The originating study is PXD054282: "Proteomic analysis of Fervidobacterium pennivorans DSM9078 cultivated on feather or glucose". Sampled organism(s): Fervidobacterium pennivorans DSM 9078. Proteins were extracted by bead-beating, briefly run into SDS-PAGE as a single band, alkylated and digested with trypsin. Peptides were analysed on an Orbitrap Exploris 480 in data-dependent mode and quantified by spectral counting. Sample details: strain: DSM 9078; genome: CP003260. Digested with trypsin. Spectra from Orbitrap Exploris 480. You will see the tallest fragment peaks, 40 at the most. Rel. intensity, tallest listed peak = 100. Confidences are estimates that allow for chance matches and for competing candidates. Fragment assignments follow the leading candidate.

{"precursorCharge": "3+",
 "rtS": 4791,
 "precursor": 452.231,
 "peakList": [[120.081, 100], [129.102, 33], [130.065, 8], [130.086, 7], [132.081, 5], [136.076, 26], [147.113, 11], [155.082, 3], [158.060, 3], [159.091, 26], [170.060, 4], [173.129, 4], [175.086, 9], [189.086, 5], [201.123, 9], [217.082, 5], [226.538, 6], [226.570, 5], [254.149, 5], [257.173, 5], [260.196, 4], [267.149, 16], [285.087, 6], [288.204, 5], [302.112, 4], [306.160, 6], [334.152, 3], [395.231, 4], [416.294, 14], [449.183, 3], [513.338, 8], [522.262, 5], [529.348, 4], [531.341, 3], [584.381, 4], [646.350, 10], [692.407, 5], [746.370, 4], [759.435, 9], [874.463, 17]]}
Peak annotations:
m/z 147.113: y1 +K
m/z 416.294: y3 +IR
m/z 646.350: y5 +DD
m/z 759.435: y6 +I
m/z 874.463: y7 +D
m/z 129.102: y1-H2O
m/z 130.086: y1-NH3
m/z 522.262: y8-NH3(2+)
m/z 267.149: a2
m/z 302.112: int. WD
m/z 306.160: int. FW-CO
m/z 334.152: int. FW
m/z 449.183: int. FWD
m/z 120.081: imm F
m/z 159.091: imm W
Putative IDs:
  FFWDIDDIRK | 0.99
Molecular formula: C65H91N15O17
Monoisotopic mass: 1353.6717 Da
Matched intensity: 64%
Cleavages seen: 5 of 9
Taxon: Fervidobacterium pennivorans
Neutral mass: 1353.671 Da
Order taken from the database: F1-W3, I8-R9